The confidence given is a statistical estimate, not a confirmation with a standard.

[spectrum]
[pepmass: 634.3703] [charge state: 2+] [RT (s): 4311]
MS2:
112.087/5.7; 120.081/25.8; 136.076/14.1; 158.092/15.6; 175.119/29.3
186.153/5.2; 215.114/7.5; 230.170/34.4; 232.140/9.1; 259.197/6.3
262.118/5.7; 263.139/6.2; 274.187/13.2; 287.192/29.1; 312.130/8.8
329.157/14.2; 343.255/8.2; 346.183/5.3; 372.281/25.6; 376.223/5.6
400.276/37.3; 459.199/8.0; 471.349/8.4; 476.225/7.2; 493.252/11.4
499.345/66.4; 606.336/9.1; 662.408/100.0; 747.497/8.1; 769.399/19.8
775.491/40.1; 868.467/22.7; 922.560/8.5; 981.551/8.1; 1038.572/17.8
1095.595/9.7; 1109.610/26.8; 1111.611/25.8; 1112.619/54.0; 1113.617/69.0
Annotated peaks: y1 at 175.119, y2 at 232.140, y3 at 346.183, y4 at 493.252, y5 at 606.336, y6 at 769.399, y7 at 868.467, y8 at 981.551, b1 at 287.192, b2 at 400.276, b3 at 499.345, b4 at 662.408, b5 at 775.491, b6 at 922.560, y1-NH3 at 158.092, y2-NH3 at 215.114, y3-NH3 at 329.157, y4-NH3 at 476.225, a1 at 259.197, a2 at 372.281, a3 at 471.349, a5 at 747.497, internal FN at 262.118, internal VY at 263.139, internal IVY at 376.223, R-NH3 immonium at 112.087, F immonium at 120.081, Y immonium at 136.076, tag ion at 230.170
Best candidate: [+229.1629]-GIVYIFNGR
Confidence: 50%
Alternative assignments: [+229.1629]-GLVYIFNGR (prob. 50%)
Leucine and isoleucine cannot be told apart here.

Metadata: Species listed for the study: Homo sapiens and Mus musculus. Sample conditions: material: patient-derived xenograft tumor; clinical group: ER-positive breast cancer; fraction: 05. Cleaved with trypsin. Instrument = LTQ Orbitrap; fragmentation = HCD.